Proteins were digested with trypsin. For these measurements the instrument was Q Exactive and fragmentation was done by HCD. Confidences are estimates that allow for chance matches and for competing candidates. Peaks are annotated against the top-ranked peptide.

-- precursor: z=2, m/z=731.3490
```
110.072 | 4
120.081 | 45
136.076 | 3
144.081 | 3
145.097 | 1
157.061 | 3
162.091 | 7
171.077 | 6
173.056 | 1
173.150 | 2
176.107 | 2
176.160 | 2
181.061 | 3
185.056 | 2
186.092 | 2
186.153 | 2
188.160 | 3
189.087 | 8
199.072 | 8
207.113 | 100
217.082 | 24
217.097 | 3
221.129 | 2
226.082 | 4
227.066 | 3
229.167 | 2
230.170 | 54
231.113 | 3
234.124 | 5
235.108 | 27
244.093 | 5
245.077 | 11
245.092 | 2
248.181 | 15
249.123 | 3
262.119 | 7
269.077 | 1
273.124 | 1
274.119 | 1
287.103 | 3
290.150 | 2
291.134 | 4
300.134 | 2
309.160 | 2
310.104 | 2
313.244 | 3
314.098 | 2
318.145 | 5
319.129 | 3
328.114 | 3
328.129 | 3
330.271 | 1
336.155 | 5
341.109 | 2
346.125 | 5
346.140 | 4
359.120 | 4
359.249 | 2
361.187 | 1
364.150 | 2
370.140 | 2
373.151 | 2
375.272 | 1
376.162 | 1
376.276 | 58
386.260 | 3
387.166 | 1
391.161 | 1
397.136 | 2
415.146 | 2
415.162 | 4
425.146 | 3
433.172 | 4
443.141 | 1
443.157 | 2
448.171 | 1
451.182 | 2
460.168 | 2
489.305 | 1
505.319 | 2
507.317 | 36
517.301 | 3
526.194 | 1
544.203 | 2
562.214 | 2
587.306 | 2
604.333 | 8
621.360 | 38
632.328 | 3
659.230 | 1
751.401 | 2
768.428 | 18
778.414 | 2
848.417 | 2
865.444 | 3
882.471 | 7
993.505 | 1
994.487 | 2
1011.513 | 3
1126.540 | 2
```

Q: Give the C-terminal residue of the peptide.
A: Lysine (K)

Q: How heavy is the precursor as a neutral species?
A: Result 1460.683 Da; calc: (m/z − 1.00728) × 2.

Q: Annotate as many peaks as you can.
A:
* 376.28 = y1
* 507.32 = y2
* 621.36 = y3
* 768.43 = y4
* 882.47 = y5
* 1011.51 = y6
* 1126.54 = y7
* 235.11 = b2
* 336.16 = b3
* 451.18 = b4
* 359.25 = y1-NH3
* 489.31 = y2-H2O
* 604.33 = y3-NH3
* 751.40 = y4-NH3
* 865.44 = y5-NH3
* 993.51 = y6-H2O
* 994.49 = y6-NH3
* 217.10 = b2-H2O
* 318.15 = b3-H2O
* 433.17 = b4-H2O
* 562.21 = b5-H2O
* 207.11 = a2
* 189.09 = TD-CO internal
* 199.07 = TD-H2O internal
* 217.08 = TD internal
* 221.13 = FT-CO internal
* 226.08 = EN-H2O internal
* 227.07 = DE-H2O internal
* 231.11 = FT-H2O internal
* 234.12 = NF-CO internal
* 244.09 = EN internal
* 245.08 = DE internal
* 249.12 = FT internal
* 262.12 = NF internal
* 328.11 = TDE-H2O internal
* 341.11 = DEN-H2O internal
* 346.13 = TDE internal
* 346.14 = FTD-H2O internal
* 359.12 = DEN internal
* 364.15 = FTD internal
* 373.15 = ENF-H2O internal
* 376.16 = NFN internal
* 391.16 = ENF internal
* 460.17 = TDEN internal
* 120.08 = imm F
* 230.17 = whole tag

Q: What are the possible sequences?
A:
1. SFTDENFNMK[TMT6plex] [almost certain]

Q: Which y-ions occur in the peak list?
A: y1, y2, y3, y4, y5, y6 and y7.

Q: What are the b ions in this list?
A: b2, b3 and b4.

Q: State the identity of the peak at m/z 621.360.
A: m/z 621.360 represents y3, namely the last 3 residues (NMK), charge 1+.